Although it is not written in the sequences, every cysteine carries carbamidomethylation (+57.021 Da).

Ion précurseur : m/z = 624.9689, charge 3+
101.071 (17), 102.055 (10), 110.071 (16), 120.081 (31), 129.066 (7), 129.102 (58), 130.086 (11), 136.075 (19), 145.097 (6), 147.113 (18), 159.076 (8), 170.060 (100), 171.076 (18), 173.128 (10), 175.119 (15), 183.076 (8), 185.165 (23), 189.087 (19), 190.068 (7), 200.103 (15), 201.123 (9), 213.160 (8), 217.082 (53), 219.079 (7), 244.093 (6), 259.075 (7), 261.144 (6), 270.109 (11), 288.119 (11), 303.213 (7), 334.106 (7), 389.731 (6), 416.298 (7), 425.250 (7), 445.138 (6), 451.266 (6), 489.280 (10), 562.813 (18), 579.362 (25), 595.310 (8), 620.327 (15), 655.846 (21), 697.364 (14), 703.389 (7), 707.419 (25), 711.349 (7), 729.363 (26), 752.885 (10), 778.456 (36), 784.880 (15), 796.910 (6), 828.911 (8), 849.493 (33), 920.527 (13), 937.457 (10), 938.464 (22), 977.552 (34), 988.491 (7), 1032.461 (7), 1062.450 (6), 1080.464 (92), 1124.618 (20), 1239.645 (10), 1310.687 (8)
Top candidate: TDAQM(+15.99)ADFGAAAQYLRK
How sure: 0.99
Elemental formula: C80H125N23O27S
Monoisotopic mass: 1871.8836 Da
Precursor error: +0.7 ppm
Matched intensity: 59%
Bonds covered: 15 of 16
Precursor neutral mass: 1871.885 Da
Order not shown by the fragments: T1-D2
Peak assignments:
101.071 (17) [immonium Q], 102.055 (10) [none], 110.071 (16) [none], 120.081 (31) [immonium F], 129.066 (7) [int GA], 129.102 (58) [y1-H2O], 130.086 (11) [y1-NH3], 136.075 (19) [immonium Y], 145.097 (6) [none], 147.113 (18) [y1], 159.076 (8) [none], 170.060 (100) [none], 171.076 (18) [none], 173.128 (10) [none], 175.119 (15) [none], 183.076 (8) [none], 185.165 (23) [none], 189.087 (19) [a2], 190.068 (7) [none], 200.103 (15) [int AQ], 201.123 (9) [none], 213.160 (8) [none], 217.082 (53) [b2], 219.079 (7) [int M(+15.99)A], 244.093 (6) [none], 259.075 (7) [none], 261.144 (6) [none], 270.109 (11) [b3-H2O], 288.119 (11) [b3], 303.213 (7) [y2], 334.106 (7) [int M(+15.99)AD], 389.731 (6) [y6++], 416.298 (7) [y3], 425.250 (7) [y7++], 445.138 (6) [none], 451.266 (6) [none], 489.280 (10) [y9++], 562.813 (18) [y10++], 579.362 (25) [y4], 595.310 (8) [none], 620.327 (15) [y11++], 655.846 (21) [y12++], 697.364 (14) [y13-CH4SO++], 703.389 (7) [none], 707.419 (25) [y5], 711.349 (7) [none], 729.363 (26) [y13++], 752.885 (10) [none], 778.456 (36) [y6], 784.880 (15) [y14-NH3++], 796.910 (6) [y15-CH4SO++], 828.911 (8) [y15++], 849.493 (33) [y7], 920.527 (13) [y8], 937.457 (10) [none], 938.464 (22) [none], 977.552 (34) [y9], 988.491 (7) [none], 1032.461 (7) [none], 1062.450 (6) [none], 1080.464 (92) [none], 1124.618 (20) [y10], 1239.645 (10) [y11], 1310.687 (8) [y12]

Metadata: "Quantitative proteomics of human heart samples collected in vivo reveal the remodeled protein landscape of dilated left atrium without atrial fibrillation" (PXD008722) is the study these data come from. Biological source: Homo sapiens. The sample: material: right atrium biopsy; clinical group: mitral valve regurgitation; fraction: 11. Protein digestion was performed with trypsin. Recorded with HCD fragmentation (instrument: Q Exactive).